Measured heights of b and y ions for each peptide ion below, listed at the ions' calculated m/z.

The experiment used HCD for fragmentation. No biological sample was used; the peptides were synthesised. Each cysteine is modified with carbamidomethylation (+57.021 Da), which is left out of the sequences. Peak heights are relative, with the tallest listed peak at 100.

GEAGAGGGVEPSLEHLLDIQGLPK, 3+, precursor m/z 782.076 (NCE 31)
147.11 13 y1
187.07 73 b2
244.17 100 y2
258.11 39 b3
315.13 27 b4
357.25 3 y3
386.17 22 b5
414.27 13 y4
443.19 6 b6
542.33 7 y5
557.23 2 b8
567.34 8 y10++
655.41 18 y6
656.30 4 b9
731.92 5 y13++
770.44 10 y7
780.44 84 y14++
844.96 30 y15++
883.52 15 y8
894.50 11 y16++
923.01 23 y17++
951.52 37 y18++
980.03 89 y19++
996.61 9 y9
1015.55 16 y20++
1044.06 25 y21++
1079.58 9 y22++
1133.67 12 y10
1262.71 8 y11
1559.88 14 y14

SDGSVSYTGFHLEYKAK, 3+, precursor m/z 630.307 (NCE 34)
147.11 36 y1
203.07 85 b2
218.15 39 y2
260.09 40 b3
346.24 15 y3
347.12 19 b4
444.75 21 y7++
446.19 4 b5
509.31 25 y4
518.28 6 y8++
546.80 18 y9++
597.32 46 y10++
638.35 20 y5
678.85 33 y11++
722.37 100 y12++
751.43 27 y6
771.90 25 y13++
815.42 9 y14++
843.93 20 y15++
888.49 30 y7
1035.56 11 y8
1092.58 31 y9
1193.63 29 y10
1356.69 7 y11
1443.73 9 y12

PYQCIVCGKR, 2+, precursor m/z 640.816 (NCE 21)
175.12 37 y1
261.12 36 b2
360.24 25 y3
389.18 48 b3
510.76 100 y8++
520.27 30 y4
549.21 19 b4
592.29 75 y9++
619.33 50 y5
662.30 22 b5
732.42 20 y6
761.37 19 b6
892.45 58 y7
921.40 8 b7
1020.51 69 y8
1106.51 23 b9
1183.57 11 y9

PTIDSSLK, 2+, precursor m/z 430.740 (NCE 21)
147.11 12 y1
199.11 45 b2
260.20 2 y2
312.19 3 b3
347.23 1 y3
382.21 1 y7++
427.22 16 b4
434.26 22 y4
514.25 1 b5
549.29 26 y5
601.28 5 b6
662.37 100 y6
714.37 2 b7
763.42 98 y7